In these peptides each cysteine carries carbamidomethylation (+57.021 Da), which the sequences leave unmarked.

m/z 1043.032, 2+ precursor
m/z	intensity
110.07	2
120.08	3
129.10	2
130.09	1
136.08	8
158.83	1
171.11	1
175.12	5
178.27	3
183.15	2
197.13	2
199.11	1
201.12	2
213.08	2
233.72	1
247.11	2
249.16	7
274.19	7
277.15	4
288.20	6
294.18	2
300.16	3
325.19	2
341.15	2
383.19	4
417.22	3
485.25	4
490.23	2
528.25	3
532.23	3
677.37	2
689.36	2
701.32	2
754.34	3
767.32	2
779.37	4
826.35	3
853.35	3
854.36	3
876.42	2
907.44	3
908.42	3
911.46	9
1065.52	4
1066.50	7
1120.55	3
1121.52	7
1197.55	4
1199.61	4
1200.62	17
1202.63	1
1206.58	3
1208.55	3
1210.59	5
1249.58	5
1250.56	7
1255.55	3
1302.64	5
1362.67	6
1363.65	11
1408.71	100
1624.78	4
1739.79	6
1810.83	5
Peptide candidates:
- EGLYTIPTAEVPLTN[Deamidated]FYR - very weak
Precursor neutral mass: 2084.049 Da
Fragment matches:
175.12: y1
485.25: y3
701.32: y5
911.46: y7
1210.59: y10
1408.71: y12
300.16: b3
171.11: internal GL
197.13: internal VP
199.11: internal PT
249.16: internal LY-CO
277.15: internal LY
120.08: immonium F
136.08: immonium Y

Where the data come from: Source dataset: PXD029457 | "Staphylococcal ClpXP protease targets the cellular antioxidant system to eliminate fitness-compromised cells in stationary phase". Sample origin: Staphylococcus aureus. 100 µg protein reduced (DTT), alkylated (iodoacetamide), trypsin digested, C18 cleaned; 500 ng on 50 cm PepMap C18 nanoLC, 155 min gradient; Orbitrap Fusion Lumos DDA, HCD, MS1 120k, MS2 30k. Protein digestion was performed with trypsin. The instrument was Orbitrap Fusion Lumos.